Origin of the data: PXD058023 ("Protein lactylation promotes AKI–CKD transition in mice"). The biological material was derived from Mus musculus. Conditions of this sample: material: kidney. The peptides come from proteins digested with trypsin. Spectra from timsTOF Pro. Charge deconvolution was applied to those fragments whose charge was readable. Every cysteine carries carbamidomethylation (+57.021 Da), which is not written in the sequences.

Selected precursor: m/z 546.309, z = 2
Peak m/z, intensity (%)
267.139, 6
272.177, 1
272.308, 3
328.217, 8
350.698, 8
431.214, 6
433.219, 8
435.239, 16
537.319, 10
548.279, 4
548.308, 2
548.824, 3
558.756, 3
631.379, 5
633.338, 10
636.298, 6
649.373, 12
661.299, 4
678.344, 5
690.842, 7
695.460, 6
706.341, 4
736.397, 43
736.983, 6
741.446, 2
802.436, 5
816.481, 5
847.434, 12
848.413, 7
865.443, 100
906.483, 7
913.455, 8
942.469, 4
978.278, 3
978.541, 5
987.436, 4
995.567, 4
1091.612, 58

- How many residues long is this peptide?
  8 residues in total.

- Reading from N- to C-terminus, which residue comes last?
  It is arginine (R).

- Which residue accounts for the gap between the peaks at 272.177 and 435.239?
  Observed difference: 163.062. Matching residue: tyrosine (Y). Residue mass: 163.063.

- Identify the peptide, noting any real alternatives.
  LLESK(hib)YPR [90%]

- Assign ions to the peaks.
  272.177 y2 | 328.217 a3 | 431.214 int(ESK(hib)) | 433.219 y6++ | 435.239 y3 | 649.373 y4 | 736.397 y5 | 802.436 b6-H2O | 847.434 y6-H2O | 848.413 y6-NH3 | 865.443 y6 | 978.541 y7 | 1091.612 precursor

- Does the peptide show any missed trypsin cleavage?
  None.